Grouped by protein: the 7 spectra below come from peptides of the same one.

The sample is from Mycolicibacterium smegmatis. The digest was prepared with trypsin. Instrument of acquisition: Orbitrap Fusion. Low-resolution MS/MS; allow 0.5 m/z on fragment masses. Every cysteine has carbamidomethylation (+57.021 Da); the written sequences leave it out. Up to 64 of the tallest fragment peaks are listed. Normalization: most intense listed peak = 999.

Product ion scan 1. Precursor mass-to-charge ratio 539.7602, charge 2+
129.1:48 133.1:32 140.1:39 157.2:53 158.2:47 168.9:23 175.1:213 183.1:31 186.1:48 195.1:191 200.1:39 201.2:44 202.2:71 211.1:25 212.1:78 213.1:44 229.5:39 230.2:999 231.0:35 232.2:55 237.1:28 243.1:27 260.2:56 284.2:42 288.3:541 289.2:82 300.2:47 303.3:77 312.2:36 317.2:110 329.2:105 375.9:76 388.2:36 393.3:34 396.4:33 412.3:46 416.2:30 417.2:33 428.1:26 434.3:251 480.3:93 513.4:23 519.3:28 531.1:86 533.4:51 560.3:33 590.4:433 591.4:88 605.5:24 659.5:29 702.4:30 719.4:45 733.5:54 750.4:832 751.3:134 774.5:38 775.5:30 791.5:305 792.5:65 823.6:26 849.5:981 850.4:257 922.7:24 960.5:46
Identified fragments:
* 157.2 = y1-H2O
* 175.1 = y1
* 202.2 = a2
* 212.1 = b2-H2O
* 230.2 = b2
* 232.2 = y2
* 303.3 = y3
* 312.2 = b3-NH3
* 329.2 = b3
* 416.2 = y4-H2O
* 417.2 = y4-NH3
* 434.3 = y4
* 531.1 = prec-H2O++
* 533.4 = y5
* 590.4 = y6
* 591.4 = y6 isotope
* 750.4 = y7
* 751.3 = y7 isotope
* 849.5 = y8
* 850.4 = y8 isotope
* 960.5 = y9-NH3
Sequence: TQVCGVMAGR
Reliability: high

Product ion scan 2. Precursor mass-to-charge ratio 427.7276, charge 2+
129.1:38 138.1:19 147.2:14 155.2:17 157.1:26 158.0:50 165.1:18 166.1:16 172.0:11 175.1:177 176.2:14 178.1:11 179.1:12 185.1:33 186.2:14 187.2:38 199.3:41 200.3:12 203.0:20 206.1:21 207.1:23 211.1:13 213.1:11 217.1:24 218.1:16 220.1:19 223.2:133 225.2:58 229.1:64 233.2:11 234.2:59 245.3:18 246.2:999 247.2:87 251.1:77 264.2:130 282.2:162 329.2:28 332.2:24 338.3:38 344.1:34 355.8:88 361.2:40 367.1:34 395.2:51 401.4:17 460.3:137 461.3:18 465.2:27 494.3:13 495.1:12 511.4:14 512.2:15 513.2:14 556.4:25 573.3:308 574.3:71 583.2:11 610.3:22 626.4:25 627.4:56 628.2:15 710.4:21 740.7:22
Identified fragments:
* 157.1 = y1-H2O
* 175.1 = y1
* 229.1 = y2-NH3
* 246.2 = y2
* 264.2 = b3-H2O
* 282.2 = b3
* 344.1 = y3-NH3
* 355.8 = y6++
* 361.2 = y3
* 395.2 = b4
* 460.3 = y4
* 461.3 = y4 isotope
* 556.4 = y5-NH3
* 573.3 = y5
* 574.3 = y5 isotope
* 710.4 = y6
Sequence: GSHLVDAR
Reliability: high

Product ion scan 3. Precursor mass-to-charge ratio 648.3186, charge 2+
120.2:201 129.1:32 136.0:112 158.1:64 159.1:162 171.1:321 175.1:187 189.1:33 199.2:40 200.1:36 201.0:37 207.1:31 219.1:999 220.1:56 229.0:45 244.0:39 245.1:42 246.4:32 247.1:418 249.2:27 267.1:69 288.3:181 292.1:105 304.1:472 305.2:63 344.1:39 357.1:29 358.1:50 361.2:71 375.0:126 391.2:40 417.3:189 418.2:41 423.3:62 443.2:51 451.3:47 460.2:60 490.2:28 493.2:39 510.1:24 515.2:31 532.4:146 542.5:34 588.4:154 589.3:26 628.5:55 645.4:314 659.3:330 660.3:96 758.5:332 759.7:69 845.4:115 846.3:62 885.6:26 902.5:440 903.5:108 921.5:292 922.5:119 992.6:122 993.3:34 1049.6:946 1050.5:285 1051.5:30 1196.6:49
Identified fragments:
* 136.0 = imm(Y)
* 158.1 = y1-NH3
* 175.1 = y1
* 219.1 = a2
* 229.0 = b2-H2O
* 247.1 = b2
* 288.3 = y2
* 304.1 = b3
* 357.1 = b4-H2O
* 358.1 = b4-NH3
* 375.0 = b4
* 417.3 = y3
* 418.2 = y3 isotope
* 515.2 = y4-NH3
* 532.4 = y4
* 645.4 = y5
* 758.5 = y6
* 921.5 = y7
* 922.5 = y7 isotope
* 992.6 = y8
* 1049.6 = y9
* 1050.5 = y9 isotope
Sequence: DMGAYLLDELR
Reliability: high

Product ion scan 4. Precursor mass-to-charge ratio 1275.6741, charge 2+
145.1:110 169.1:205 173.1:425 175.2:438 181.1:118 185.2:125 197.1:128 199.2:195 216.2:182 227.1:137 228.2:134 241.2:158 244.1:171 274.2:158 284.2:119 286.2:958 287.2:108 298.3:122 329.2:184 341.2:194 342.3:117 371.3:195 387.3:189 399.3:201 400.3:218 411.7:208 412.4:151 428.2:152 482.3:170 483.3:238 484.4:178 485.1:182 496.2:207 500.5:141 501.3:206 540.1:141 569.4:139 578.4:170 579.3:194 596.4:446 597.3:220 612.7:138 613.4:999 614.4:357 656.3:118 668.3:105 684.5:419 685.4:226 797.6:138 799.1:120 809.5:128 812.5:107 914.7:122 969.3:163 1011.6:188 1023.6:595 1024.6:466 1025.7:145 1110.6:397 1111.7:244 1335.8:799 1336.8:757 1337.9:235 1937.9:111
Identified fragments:
* 145.1 = a2
* 173.1 = b2
* 175.2 = y1
* 274.2 = y2
* 286.2 = b3
* 371.3 = a4
* 387.3 = y3
* 399.3 = b4
* 496.2 = b5-NH3
* 596.4 = b6-H2O
* 613.4 = y5
* 668.3 = y13++
* 684.5 = y6
* 685.4 = y6 isotope
* 797.6 = y7
* 799.1 = y16++
* 969.3 = y20++
* 1023.6 = y9
* 1024.6 = y9 isotope
* 1110.6 = y10
* 1335.8 = y13
* 1336.8 = y13 isotope
* 1937.9 = b21
Sequence: TALLNTPVSGSSSPGASPELAPELVR
Reliability: high

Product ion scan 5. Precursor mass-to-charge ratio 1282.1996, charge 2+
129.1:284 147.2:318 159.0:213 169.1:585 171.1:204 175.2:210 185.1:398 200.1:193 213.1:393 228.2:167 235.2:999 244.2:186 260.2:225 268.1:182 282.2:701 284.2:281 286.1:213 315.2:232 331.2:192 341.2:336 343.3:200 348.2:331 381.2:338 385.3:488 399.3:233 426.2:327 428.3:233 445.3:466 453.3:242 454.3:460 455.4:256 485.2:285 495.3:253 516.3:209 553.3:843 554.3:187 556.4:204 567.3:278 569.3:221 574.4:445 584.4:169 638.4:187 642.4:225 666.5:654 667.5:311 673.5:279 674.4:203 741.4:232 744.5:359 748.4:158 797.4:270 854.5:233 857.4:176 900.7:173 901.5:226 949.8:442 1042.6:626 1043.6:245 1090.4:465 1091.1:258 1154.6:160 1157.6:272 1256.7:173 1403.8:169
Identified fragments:
* 129.1 = y1-H2O
* 147.2 = y1
* 185.1 = a2
* 213.1 = b2
* 260.2 = y2
* 331.2 = y3
* 385.3 = b4
* 428.3 = y4-NH3
* 445.3 = y4
* 454.3 = a5
* 553.3 = b6
* 554.3 = b6 isotope
* 556.4 = y5-H2O
* 574.4 = y5
* 638.4 = a7
* 666.5 = b7
* 667.5 = b7 isotope
* 673.5 = y6
* 744.5 = y7
* 857.4 = y8
* 949.8 = y18++
* 1042.6 = y11
* 1043.6 = y11 isotope
* 1090.4 = y21++
* 1157.6 = y12
* 1256.7 = y13
* 1403.8 = y14
Sequence: VLGDPALPHLFFVDGGALAVENALK
Reliability: high

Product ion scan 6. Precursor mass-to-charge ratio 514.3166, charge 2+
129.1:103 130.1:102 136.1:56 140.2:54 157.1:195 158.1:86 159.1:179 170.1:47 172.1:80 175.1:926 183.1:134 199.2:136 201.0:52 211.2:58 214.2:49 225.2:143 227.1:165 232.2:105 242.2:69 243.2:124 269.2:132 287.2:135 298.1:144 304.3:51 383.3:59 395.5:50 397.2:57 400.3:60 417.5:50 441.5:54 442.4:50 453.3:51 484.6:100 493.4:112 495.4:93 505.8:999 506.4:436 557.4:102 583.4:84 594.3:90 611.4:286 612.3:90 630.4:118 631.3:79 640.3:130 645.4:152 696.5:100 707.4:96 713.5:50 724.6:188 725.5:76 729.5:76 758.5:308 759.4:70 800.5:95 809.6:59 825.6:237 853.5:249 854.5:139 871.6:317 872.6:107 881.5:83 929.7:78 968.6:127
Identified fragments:
* 129.1 = a1
* 157.1 = y1-H2O
* 175.1 = y1
* 242.2 = a2
* 287.2 = y2-NH3
* 304.3 = y2
* 383.3 = b3
* 400.3 = y3-NH3
* 417.5 = y3
* 495.4 = b4-NH3
* 505.8 = prec-H2O++
* 583.4 = a5
* 594.3 = b5-NH3
* 611.4 = b5
* 612.3 = b5 isotope
* 645.4 = y5
* 696.5 = a6
* 707.4 = b6-NH3
* 724.6 = b6
* 725.5 = b6 isotope
* 758.5 = y6
* 759.4 = y6 isotope
* 853.5 = b7
* 871.6 = y7
* 872.6 = y7 isotope
Sequence: RILEVIER
Reliability: high

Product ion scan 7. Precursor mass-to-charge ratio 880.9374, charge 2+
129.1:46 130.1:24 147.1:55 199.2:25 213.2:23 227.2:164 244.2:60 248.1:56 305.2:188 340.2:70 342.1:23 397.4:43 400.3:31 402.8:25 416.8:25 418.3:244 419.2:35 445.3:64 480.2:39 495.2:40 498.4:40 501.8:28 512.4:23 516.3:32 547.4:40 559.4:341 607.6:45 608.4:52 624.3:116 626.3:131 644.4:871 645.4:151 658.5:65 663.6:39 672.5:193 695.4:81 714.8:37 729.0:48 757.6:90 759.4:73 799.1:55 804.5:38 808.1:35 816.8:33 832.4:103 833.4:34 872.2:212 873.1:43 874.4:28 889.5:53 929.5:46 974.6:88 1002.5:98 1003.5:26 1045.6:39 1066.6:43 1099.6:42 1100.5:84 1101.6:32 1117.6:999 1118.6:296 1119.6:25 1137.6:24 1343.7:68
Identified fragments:
* 129.1 = y1-H2O
* 147.1 = y1
* 227.2 = b2-NH3
* 244.2 = b2
* 248.1 = y2
* 305.2 = y3
* 400.3 = y4-H2O
* 418.3 = y4
* 419.2 = y4 isotope
* 495.2 = b4
* 547.4 = y5
* 559.4 = b10++
* 624.3 = b5
* 626.3 = y6-H2O
* 644.4 = y6
* 645.4 = y6 isotope
* 672.5 = b12++
* 695.4 = b6
* 757.6 = b14++
* 759.4 = y7
* 804.5 = a7
* 832.4 = b7
* 833.4 = b7 isotope
* 872.2 = prec-H2O++
* 889.5 = b8
* 929.5 = y9
* 974.6 = a9
* 1002.5 = b9
* 1003.5 = b9 isotope
* 1066.6 = y10
* 1099.6 = b10-H2O
* 1100.5 = b10-NH3
* 1101.6 = b10-NH3 isotope
* 1117.6 = b10
* 1118.6 = b10 isotope
* 1137.6 = y11
* 1343.7 = b12
Sequence: SRHNEAHGIDPELGTK
Reliability: high

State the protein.
L-lysine-epsilon aminotransferase (lat, I7FH82).

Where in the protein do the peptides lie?
TALLNTPVSGSSSPGASPELAPELVR (2-27), GSHLVDAR (50-57), VLGDPALPHLFFVDGGALAVENALK (119-143), SRHNEAHGIDPELGTK (150-165), TQVCGVMAGR (308-317), RILEVIER (349-356), DMGAYLLDELR (365-375).

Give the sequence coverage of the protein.
104 of the 454 residues, or 23%.